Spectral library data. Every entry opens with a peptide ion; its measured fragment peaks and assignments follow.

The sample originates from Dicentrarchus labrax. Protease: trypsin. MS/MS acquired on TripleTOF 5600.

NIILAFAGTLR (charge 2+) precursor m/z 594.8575
pico m/z 120.0802, int. 3 [immonium F]
pico m/z 155.1190, int. 2
pico m/z 175.1186, int. 4 [y1]
pico m/z 183.1111, int. 3
pico m/z 200.1404, int. 50 [a2]
pico m/z 227.1773, int. 4 [internal II]
pico m/z 228.1345, int. 43 [b2]
pico m/z 244.1637, int. 2
pico m/z 298.2120, int. 5 [internal ILA]
pico m/z 313.2194, int. 2 [a3]
pico m/z 341.2215, int. 47 [b3]
pico m/z 368.2478, int. 2
pico m/z 384.2685, int. 2
pico m/z 389.2566, int. 3 [y3]
pico m/z 412.2606, int. 3
pico m/z 429.2397, int. 2 [y4-NH3]
pico m/z 446.2755, int. 17 [y4]
pico m/z 454.3023, int. 8 [b4]
pico m/z 481.3084, int. 2
pico m/z 497.3492, int. 3
pico m/z 503.2898, int. 3
pico m/z 508.3154, int. 6 [b5-NH3]
pico m/z 517.3130, int. 19 [y5]
pico m/z 525.3266, int. 4
pico m/z 543.2960, int. 2
pico m/z 627.3768, int. 3
pico m/z 640.4318, int. 2
pico m/z 641.4596, int. 2
pico m/z 647.3467, int. 2 [y6-NH3]
pico m/z 655.3887, int. 2 [b6-NH3]
pico m/z 664.3804, int. 43 [y6]
pico m/z 672.4080, int. 5 [b6]
pico m/z 718.3864, int. 2 [y7-NH3]
pico m/z 735.4154, int. 74 [y7]
pico m/z 743.4482, int. 4 [b7]
pico m/z 754.5208, int. 2
pico m/z 848.5023, int. 91 [y8]
pico m/z 869.5684, int. 2
pico m/z 961.5877, int. 100 [y9]
pico m/z 1084.6415, int. 4
Assignment confidence: 0.99

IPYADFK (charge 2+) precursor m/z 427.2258
pico m/z 129.1049, int. 6
pico m/z 183.1648, int. 9
pico m/z 233.1325, int. 13
pico m/z 261.1306, int. 9
pico m/z 294.1784, int. 39 [y2]
pico m/z 332.1606, int. 9 [internal PYA]
pico m/z 348.8696, int. 15
pico m/z 350.1435, int. 6
pico m/z 370.6842, int. 43 [y6 2+]
pico m/z 409.2156, int. 6 [y3]
pico m/z 445.2482, int. 6 [b4]
pico m/z 447.1791, int. 40
pico m/z 493.2815, int. 6
pico m/z 560.2623, int. 36 [b5]
pico m/z 612.2962, int. 9
pico m/z 643.3119, int. 61 [y5]
pico m/z 740.3668, int. 100 [y6]
pico m/z 773.3518, int. 3
pico m/z 917.6408, int. 3
pico m/z 921.1429, int. 3
pico m/z 925.4899, int. 3
Assignment confidence: 0.95